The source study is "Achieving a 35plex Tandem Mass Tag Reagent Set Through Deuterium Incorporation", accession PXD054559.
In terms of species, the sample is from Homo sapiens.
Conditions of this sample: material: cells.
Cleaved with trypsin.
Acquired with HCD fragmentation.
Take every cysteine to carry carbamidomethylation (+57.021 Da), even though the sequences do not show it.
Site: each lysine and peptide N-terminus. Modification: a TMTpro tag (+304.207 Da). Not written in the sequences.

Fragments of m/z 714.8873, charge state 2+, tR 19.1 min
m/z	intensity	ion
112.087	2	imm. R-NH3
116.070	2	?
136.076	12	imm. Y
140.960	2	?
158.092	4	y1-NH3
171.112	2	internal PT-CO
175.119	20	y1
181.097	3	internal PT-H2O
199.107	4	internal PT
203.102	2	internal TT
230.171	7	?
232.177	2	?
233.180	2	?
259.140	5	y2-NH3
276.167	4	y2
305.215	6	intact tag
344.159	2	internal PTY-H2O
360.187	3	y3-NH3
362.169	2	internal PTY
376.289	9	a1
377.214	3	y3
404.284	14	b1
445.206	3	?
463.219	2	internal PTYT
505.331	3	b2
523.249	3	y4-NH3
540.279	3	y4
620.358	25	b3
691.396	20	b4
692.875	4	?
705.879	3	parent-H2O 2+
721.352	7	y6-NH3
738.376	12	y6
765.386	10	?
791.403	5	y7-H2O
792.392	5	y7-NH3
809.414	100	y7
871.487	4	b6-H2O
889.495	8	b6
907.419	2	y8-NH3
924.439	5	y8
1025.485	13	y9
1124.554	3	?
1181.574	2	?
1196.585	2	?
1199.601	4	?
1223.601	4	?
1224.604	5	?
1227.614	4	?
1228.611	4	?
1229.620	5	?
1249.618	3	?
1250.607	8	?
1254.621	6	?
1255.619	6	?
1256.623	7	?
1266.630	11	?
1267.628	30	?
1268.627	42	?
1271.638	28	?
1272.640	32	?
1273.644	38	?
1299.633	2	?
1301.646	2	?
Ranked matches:
1. VTDAPTYTTR, probability 99%
Mods: only the fixed ones | Molecular formula: C56[13C]7H102N14[15N]2O21 | Share of listed intensity explained: 53% | Taxon: Homo sapiens | Neutral mass: 1427.760 Da